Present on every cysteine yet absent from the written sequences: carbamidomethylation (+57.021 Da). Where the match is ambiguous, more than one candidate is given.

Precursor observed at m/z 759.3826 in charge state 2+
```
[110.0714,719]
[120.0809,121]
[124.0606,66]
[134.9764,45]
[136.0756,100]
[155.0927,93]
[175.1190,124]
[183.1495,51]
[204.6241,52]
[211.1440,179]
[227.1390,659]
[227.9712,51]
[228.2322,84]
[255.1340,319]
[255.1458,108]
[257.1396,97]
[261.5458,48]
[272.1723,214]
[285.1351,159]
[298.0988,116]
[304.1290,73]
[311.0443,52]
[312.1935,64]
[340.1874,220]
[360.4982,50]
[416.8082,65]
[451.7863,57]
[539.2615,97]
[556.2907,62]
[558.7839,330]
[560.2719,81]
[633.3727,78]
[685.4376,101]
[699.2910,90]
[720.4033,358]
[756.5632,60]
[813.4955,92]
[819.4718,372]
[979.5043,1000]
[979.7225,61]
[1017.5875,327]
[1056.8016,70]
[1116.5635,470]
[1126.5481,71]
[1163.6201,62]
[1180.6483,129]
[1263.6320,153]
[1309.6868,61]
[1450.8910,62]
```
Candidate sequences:
1) [Delta:H(2)C(2)]-DLFHCVSFTLPR 85%
Monoisotopic mass: 1516.7497 Da; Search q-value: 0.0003; Order taken from the database: D1-L2, F8-L10
Ion assignments:
```
[110.0714,719] imm(H)
[120.0809,121] imm(F)
[124.0606,66] unassigned
[134.9764,45] unassigned
[136.0756,100] unassigned
[155.0927,93] unassigned
[175.1190,124] y1
[183.1495,51] LP-CO internal
[204.6241,52] unassigned
[211.1440,179] LP internal
[227.1390,659] a2
[227.9712,51] unassigned
[228.2322,84] unassigned
[255.1340,319] b2
[255.1458,108] y2-NH3
[257.1396,97] FH-CO internal
[261.5458,48] unassigned
[272.1723,214] y2
[285.1351,159] FH internal
[298.0988,116] HC internal
[304.1290,73] unassigned
[311.0443,52] unassigned
[312.1935,64] TLP internal
[340.1874,220] unassigned
[360.4982,50] unassigned
[416.8082,65] unassigned
[451.7863,57] unassigned
[539.2615,97] b4
[556.2907,62] unassigned
[558.7839,330] y9²⁺
[560.2719,81] unassigned
[633.3727,78] y5
[685.4376,101] unassigned
[699.2910,90] b5
[720.4033,358] y6
[756.5632,60] unassigned
[813.4955,92] unassigned
[819.4718,372] y7
[979.5043,1000] y8
[979.7225,61] unassigned
[1017.5875,327] unassigned
[1056.8016,70] unassigned
[1116.5635,470] y9
[1126.5481,71] unassigned
[1163.6201,62] unassigned
[1180.6483,129] unassigned
[1263.6320,153] y10
[1309.6868,61] unassigned
[1450.8910,62] unassigned
```

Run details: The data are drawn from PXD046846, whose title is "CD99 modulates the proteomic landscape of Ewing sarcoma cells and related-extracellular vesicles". Sample species: Homo sapiens. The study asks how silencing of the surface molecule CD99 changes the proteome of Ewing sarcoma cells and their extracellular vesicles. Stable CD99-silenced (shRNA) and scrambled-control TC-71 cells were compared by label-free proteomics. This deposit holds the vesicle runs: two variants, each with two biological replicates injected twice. Conditions of this sample: strain: TC-71; material: extracellular vesicles from cell culture medium; health: Ewing sarcoma; medium: IMDM with 10% vesicle-depleted fetal bovine serum; time: 24 h conditioning; extract: RIPA lysate, tryptic digest. The protease used was trypsin. Analysis was carried out on Q Exactive.